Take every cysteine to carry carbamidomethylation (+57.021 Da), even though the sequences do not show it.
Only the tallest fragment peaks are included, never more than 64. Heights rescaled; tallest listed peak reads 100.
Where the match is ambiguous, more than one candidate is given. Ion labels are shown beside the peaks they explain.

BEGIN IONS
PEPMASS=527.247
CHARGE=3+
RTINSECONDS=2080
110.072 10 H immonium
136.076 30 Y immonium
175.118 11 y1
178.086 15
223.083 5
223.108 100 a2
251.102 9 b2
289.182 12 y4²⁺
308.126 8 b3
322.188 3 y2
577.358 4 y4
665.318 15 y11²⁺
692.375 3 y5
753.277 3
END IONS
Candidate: SYGAQHEDDVRFR
Reliability: 99%
Modified residues: none
Bonds covered: 6 of 12
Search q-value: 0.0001
Protein match: Alanine--tRNA ligase (alaS, A0AAD3X4U3)
Measured neutral mass: 1578.719 Da
Order taken from the database: S1-Y2, A4-D8, V10-R11

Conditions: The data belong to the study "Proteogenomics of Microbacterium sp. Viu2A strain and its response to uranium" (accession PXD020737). This sample is of Microbacterium sp. origin. The peptides come from proteins digested with trypsin. Data were collected on Q Exactive HF.